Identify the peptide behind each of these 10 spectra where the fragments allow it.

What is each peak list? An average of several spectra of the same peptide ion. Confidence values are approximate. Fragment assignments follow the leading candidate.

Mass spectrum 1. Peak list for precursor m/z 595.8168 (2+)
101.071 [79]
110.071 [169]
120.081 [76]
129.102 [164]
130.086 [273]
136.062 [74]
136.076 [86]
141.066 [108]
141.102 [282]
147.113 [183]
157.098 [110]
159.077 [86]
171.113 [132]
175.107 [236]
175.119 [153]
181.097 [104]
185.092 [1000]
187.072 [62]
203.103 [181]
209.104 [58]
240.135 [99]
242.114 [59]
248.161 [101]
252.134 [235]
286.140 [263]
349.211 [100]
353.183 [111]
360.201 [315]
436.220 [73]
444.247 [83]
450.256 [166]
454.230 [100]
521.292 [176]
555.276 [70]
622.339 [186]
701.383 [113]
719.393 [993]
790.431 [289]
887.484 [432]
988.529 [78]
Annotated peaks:
  147.113 y1
  248.161 y2
  349.211 y3
  450.256 y4
  521.292 y5
  622.339 y6
  719.393 y7
  360.201 y7++
  790.431 y8
  887.484 y9
  444.247 y9++
  988.529 y10
  203.103 b2
  129.102 y1-H2O
  130.086 y1-NH3
  701.383 y7-H2O
  185.092 b2-H2O
  286.140 b3-H2O
  454.230 b5-H2O
  175.107 a2
Hits:
- TTTPAPTATTTK (prob. 99%)

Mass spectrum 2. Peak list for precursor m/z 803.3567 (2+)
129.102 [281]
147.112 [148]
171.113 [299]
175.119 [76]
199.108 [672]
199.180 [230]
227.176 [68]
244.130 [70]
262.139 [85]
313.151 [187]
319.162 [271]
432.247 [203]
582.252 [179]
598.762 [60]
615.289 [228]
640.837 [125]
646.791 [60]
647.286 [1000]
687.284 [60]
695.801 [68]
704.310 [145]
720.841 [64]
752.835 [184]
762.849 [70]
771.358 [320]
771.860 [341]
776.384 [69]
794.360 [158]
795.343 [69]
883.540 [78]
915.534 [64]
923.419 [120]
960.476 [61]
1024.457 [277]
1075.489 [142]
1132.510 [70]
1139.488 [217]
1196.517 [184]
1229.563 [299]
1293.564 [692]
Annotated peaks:
  147.112 y1
  262.139 y2
  319.162 y3
  432.247 y4
  776.384 y7
  923.419 y8
  1024.457 y9
  1139.488 y10
  1196.517 y11
  598.762 y11++
  1293.564 y12
  647.286 y12++
  704.310 y13++
  752.835 y14++
  199.108 b2
  313.151 b3
  582.252 b6
  129.102 y1-H2O
  244.130 y2-H2O
  960.476 y9-CH4SO
  1075.489 y10-CH4SO
  1132.510 y11-CH4SO
  1229.563 y12-CH4SO
  615.289 y12-CH4SO++
  695.801 y13-NH3++
  720.841 y14-CH4SO++
  171.113 a2
  771.358 parent-CH4SO++
  794.360 parent-H2O++
  771.860 parent-CH4SO++ isotope
Hits:
- TPNPGN[Deamidated]TM[Oxidation]SEQLGDK (prob. 99%)

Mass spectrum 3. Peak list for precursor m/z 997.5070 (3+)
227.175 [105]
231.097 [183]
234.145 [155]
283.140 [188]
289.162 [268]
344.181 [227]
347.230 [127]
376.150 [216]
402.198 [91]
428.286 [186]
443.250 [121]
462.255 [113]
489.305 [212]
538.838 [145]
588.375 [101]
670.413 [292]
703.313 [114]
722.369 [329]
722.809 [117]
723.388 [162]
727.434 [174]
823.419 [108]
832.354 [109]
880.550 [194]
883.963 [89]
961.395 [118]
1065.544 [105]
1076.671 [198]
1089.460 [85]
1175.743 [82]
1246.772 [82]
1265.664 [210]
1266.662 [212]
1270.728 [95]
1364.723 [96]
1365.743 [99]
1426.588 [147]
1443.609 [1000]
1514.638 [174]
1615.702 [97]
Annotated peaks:
  289.162 y2
  703.313 y6
  832.354 y7
  961.395 y8
  1089.460 y9
  1443.609 y12
  1514.638 y13
  1615.702 y14
  231.097 b2
  344.181 b3
  443.250 b4
  670.413 b6
  880.550 b8
  489.305 b9++
  1076.671 b10
  538.838 b10++
  1175.743 b11
  588.375 b11++
  1246.772 b12
  1426.588 y12-NH3
Hits:
- TELVKVPLPVVAQ[Deamidated]TAPEQQEENNADNR (prob. 98%)

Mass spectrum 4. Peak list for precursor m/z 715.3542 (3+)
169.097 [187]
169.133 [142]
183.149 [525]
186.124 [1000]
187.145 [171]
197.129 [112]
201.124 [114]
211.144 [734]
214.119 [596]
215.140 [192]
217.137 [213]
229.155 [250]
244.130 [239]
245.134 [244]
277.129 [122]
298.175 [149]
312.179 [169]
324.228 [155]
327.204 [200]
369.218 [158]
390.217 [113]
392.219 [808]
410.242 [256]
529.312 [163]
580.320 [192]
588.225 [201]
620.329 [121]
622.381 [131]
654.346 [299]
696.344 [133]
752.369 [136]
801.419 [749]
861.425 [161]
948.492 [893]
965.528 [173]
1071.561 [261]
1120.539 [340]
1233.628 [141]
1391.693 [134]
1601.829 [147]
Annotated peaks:
  529.312 y5
  390.217 y7++
  620.329 y11++
  215.140 b2
  197.129 b2-H2O
  187.145 a2
Hits:
- TIWM[Oxidation]VEEPESFLHPSLGR (prob. 60%)
- other (prob. 40%)

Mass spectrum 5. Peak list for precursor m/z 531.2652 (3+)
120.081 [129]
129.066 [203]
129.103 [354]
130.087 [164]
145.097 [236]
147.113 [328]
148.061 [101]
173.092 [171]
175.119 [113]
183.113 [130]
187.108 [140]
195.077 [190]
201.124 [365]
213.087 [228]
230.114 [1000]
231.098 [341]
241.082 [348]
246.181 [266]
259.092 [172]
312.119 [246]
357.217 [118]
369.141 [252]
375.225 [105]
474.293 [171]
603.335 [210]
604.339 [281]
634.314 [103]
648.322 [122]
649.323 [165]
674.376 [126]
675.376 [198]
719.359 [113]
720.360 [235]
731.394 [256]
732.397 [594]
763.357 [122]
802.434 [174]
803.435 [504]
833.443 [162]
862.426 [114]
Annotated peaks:
  147.113 y1
  634.314 y5
  763.357 y6
  862.426 y7
  173.092 b2
  129.103 y1-H2O
  130.087 y1-NH3
  145.097 a2
Hits:
- TAISDLEVEN[Deamidated]RESK (prob. 90%)

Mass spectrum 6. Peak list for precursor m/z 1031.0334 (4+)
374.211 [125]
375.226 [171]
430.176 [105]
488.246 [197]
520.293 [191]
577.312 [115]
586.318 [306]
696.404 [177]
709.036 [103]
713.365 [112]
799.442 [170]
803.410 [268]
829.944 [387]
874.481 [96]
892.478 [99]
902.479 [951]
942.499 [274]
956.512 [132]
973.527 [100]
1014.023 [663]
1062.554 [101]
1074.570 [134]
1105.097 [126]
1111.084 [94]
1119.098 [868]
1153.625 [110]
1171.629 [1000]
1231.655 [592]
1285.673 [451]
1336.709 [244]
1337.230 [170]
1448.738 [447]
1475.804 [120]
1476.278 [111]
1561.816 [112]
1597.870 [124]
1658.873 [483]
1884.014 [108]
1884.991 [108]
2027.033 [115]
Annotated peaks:
  375.226 y3
  973.527 y8
  1074.570 y9
  1171.629 y10
  586.318 y10++
  1285.673 y11
  1448.738 y12
  1561.816 y13
  1658.873 y14
  829.944 y14++
  1884.991 y16
  520.293 b4
  577.312 b5
  803.410 b7
  902.479 b8
  1597.870 b14
  799.442 b14++
  892.478 b15++
  956.512 b16++
  2027.033 b17
  1014.023 b17++
  1062.554 b18++
  1119.098 b19++
  1153.625 y10-H2O
  874.481 a8
  374.211 PIY internal
  430.176 WQD internal
  696.404 PKEDLI internal
Hits:
- SRYIGPEVPKEDLIWQDPLPQ[Deamidated]PIYNPTEQDIIDLK (prob. 95%)

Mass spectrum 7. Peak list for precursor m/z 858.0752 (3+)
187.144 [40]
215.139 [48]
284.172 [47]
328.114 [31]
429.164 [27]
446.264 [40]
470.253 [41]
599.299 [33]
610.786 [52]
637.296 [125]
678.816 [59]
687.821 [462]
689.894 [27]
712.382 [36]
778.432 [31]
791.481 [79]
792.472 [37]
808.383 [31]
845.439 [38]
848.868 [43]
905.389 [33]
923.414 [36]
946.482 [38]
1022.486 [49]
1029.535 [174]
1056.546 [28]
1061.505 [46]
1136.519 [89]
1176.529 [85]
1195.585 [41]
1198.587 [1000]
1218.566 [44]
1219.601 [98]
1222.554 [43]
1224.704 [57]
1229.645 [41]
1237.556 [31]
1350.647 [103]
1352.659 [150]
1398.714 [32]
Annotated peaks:
  429.164 b4
  905.389 b8
  678.816 b11++
  946.482 y15-H2O++
Hits:
- TPDDSFLEWHKPAFMLHN[Deamidated]MVR (prob. 60%)
- other (prob. 40%)

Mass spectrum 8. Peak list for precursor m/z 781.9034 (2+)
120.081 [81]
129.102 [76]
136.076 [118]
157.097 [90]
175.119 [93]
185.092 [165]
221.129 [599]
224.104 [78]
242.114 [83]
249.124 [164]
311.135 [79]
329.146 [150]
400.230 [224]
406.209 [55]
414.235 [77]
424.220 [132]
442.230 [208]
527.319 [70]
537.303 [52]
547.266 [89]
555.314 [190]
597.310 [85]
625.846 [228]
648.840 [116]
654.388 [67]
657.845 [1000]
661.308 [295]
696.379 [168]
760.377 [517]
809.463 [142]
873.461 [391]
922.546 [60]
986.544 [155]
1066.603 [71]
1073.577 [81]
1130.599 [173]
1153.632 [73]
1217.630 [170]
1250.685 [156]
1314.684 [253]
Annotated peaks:
  175.119 y1
  400.230 y3
  547.266 y4
  661.308 y5
  760.377 y6
  873.461 y7
  986.544 y8
  1073.577 y9
  1130.599 y10
  1217.630 y11
  1314.684 y12
  657.845 y12++
  249.124 b2
  597.310 y5-CH4SO
  696.379 y6-CH4SO
  809.463 y7-CH4SO
  922.546 y8-CH4SO
  1066.603 y10-CH4SO
  1153.632 y11-CH4SO
  1250.685 y12-CH4SO
  625.846 y12-CH4SO++
  648.840 y12-H2O++
  221.129 a2
  157.097 PS-CO internal
  185.092 PS internal
  224.104 PSG-H2O internal
  242.114 PSG internal
  329.146 PSGS internal
  442.230 PSGSL internal
  555.314 PSGSLI internal
  120.081 immonium F
Hits:
- TFPSGSLIVNM[Oxidation]PQR (prob. 99%)

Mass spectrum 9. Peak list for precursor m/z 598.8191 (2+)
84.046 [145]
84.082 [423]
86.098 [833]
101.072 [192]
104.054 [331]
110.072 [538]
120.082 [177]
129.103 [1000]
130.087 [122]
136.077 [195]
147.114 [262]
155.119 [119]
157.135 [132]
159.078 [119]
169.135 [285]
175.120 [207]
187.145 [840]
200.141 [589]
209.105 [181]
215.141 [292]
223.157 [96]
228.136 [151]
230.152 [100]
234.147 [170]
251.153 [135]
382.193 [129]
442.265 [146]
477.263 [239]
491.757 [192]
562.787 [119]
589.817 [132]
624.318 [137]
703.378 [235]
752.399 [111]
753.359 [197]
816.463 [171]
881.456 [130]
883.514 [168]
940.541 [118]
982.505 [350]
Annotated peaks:
  147.114 y1
  234.147 y2
  624.318 y5
  753.359 y6
  881.456 y7
  982.505 y8
  491.757 y8++
  215.141 b2
  129.103 y1-H2O
  130.087 y1-NH3
  703.378 b6-NH3
  187.145 a2
  589.817 parent-H2O++
  230.152 TK internal
  84.046 immonium E-H2O
  84.082 immonium K-NH3
  86.098 immonium L/I
  120.082 immonium F
Hits:
- TLTKEFGWSK (prob. 99%)

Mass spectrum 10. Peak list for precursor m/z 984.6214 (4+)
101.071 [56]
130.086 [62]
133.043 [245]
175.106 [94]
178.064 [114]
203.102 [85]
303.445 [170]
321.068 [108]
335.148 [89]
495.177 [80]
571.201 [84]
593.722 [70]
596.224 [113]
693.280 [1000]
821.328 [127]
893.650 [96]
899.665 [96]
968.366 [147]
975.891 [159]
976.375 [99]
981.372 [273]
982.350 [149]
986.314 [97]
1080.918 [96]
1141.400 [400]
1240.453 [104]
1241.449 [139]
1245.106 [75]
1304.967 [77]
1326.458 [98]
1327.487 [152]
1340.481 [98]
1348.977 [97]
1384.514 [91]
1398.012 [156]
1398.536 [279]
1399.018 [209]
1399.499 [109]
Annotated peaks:
  335.148 y2
  495.177 y3
  596.224 y4
  693.280 y5
  821.328 y6
  981.372 y7
  1141.400 y8
  571.201 y8++
  1240.453 y9
  1327.487 y10
  1245.106 y28+++
  203.102 b2
  593.722 b9++
  968.366 b15++
  1080.918 b17++
  1304.967 b20++
  1398.012 b22++
  175.106 a2
  321.068 C[Carbamidomethyl]C[Carbamidomethyl] internal
  101.071 immonium Q
  133.043 immonium C(cam)
  1241.449 y9 isotope
  1398.536 b22++ isotope
  1399.018 b22++ 2nd isotope
  1399.499 b22++ 3rd isotope
Hits:
- TTYC[Carbamidomethyl]RPSC[Carbamidomethyl]C[Carbamidomethyl]VSSC[Carbamidomethyl]C[Carbamidomethyl]RPQC[Carbamidomethyl]C[Carbamidomethyl]QSVC[Carbamidomethyl]C[Carbamidomethyl]QPTC[Carbamidomethyl]C[Carbamidomethyl]R (prob. 90%)

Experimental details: The specimen is from Escherichia coli. Fragmentation type: HCD.